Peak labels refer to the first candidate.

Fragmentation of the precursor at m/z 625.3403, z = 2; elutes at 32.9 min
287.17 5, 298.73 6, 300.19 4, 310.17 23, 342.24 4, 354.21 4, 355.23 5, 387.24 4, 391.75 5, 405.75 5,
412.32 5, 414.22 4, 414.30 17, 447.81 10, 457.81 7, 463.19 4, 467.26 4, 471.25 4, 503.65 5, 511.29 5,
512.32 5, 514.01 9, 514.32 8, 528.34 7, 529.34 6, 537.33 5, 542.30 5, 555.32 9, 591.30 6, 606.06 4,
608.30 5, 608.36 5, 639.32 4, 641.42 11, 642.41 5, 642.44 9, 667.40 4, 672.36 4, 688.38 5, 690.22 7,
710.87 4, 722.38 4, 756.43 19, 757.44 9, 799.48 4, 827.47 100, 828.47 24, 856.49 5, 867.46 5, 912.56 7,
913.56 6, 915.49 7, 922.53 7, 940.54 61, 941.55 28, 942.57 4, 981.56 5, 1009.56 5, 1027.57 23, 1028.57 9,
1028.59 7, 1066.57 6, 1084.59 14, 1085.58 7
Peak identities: y3 +SGF = 310.17 | y7 = 722.38 | b4 = 414.30 | b5 +N = 528.34 | b6 +I = 641.42 | b7 +D = 756.43 | b8 +A = 827.47 | b9 +I = 940.54 | b10 +S = 1027.57 | b11 +G = 1084.59 | y6-H2O = 591.30 | b5-NH3 = 511.29 | b9-H2O = 922.53 | b10-H2O = 1009.56 | b11-H2O = 1066.57 | a8 = 799.48 | a9 = 912.56 | b6 isotope = 642.41 | b7 isotope = 757.44 | b8 isotope = 828.47 | b9 isotope = 941.55 | b10 isotope = 1028.57 | b11 isotope = 1085.58
Best candidate: KATINIDAISGF - 0.99
Elemental formula: C56H92N14O18
From protein: Fas apoptotic inhibitory molecule 1 (FAIM, Q9NVQ4)
Protein positions: 62-73
Specificity: one end was not made by the enzyme

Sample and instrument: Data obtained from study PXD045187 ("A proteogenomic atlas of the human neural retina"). In terms of species, the sample is from Homo sapiens. Recorded for this sample: material: neural retina; clinical group: healthy (no visual impairment). The proteins were cleaved with chymotrypsin. The instrument in this experiment was timsTOF Pro 2. Fragment m/z values are accurate only to about 0.5.